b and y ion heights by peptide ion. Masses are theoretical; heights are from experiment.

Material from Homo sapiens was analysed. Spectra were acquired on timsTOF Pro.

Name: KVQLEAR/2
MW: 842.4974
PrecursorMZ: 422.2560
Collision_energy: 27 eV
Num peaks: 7
246.156 40 y2
356.229 6 b3
375.199 23 y3
488.283 78 y4
598.356 8 b5
616.341 100 y5
715.410 94 y6

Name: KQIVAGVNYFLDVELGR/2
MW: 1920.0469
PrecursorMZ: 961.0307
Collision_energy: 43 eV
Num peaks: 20
257.161 90 b2
370.245 100 b3
469.313 83 b4
474.267 54 y4
540.350 67 b5
573.336 47 y5
597.372 49 b6
688.362 56 y6
696.440 56 b7
801.446 52 y7
810.483 42 b8
948.515 42 y8
973.547 49 b9
1111.578 70 y9
1225.621 22 y10
1233.699 35 b11
1324.690 26 y11
1381.711 52 y12
1452.748 42 y13
1551.817 35 y14

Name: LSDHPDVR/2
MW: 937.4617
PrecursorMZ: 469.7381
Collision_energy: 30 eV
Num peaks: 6
274.187 100 y2
316.150 34 b3
486.267 39 y4
623.326 49 y5
738.353 42 y6
825.385 53 y7

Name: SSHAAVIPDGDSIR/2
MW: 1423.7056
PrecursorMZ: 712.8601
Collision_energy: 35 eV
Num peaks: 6
553.273 76 b6
666.357 100 b7
759.363 60 y7
872.447 82 y8
971.516 53 y9
1042.553 79 y10

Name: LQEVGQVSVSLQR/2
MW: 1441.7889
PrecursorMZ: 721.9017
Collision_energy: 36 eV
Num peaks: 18
371.193 31 b3
416.262 34 y3
470.261 17 b4
503.294 16 y4
527.282 26 b5
602.362 26 y5
655.341 41 b6
689.394 80 y6
754.409 21 b7
788.462 40 y7
841.441 23 b8
916.521 16 y8
940.510 7 b9
973.543 100 y9
1027.542 21 b10
1072.611 77 y10
1140.626 7 b11
1201.654 35 y11

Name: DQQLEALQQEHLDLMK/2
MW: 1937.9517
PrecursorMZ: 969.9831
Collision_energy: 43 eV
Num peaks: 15
372.151 80 b3
485.235 69 b4
614.278 87 b5
619.348 69 y5
685.315 51 b6
756.407 79 y6
798.399 29 b7
885.450 49 y7
926.458 49 b8
1013.508 67 y8
1141.567 97 y9
1254.651 100 y10
1320.618 44 b11
1325.688 22 y11
1454.731 48 y12

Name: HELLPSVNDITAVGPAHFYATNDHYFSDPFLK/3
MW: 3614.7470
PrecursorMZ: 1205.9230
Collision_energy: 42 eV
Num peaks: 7
493.277 76 b4
504.318 33 y4
1005.500 61 b9
1036.979 99 y17++
1446.759 38 b14
1554.722 32 y13
1562.246 100 y28++

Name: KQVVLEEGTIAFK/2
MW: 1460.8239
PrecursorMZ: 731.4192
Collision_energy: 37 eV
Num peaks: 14
356.229 82 b3
365.218 31 y3
455.298 53 b4
568.382 100 b5
636.372 50 y6
697.424 56 b6
765.414 59 y7
826.467 57 b7
883.488 74 b8
894.457 61 y8
984.536 33 b9
1007.541 95 y9
1106.609 8 y10
1205.678 29 y11

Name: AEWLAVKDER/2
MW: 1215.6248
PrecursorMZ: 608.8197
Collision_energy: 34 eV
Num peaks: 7
304.162 66 y2
387.166 75 b3
419.188 61 y3
646.352 35 y5
717.389 100 y6
830.473 39 y7
913.478 66 b8

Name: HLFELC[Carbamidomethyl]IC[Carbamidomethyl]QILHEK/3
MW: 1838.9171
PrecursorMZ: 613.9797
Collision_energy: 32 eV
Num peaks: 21
251.150 45 b2
398.219 27 b3
413.214 35 y3
457.234 21 b7++
464.239 29 y7++
526.298 59 y4
527.261 70 b4
639.382 45 y5
640.345 100 b5
714.362 33 b11++
767.441 51 y6
795.394 79 y12++
800.376 44 b6
847.413 25 b13++
851.936 32 y13++
913.460 20 b7
927.472 41 y7
1040.556 33 y8
1200.586 37 y9
1201.549 22 b9
1442.713 16 y11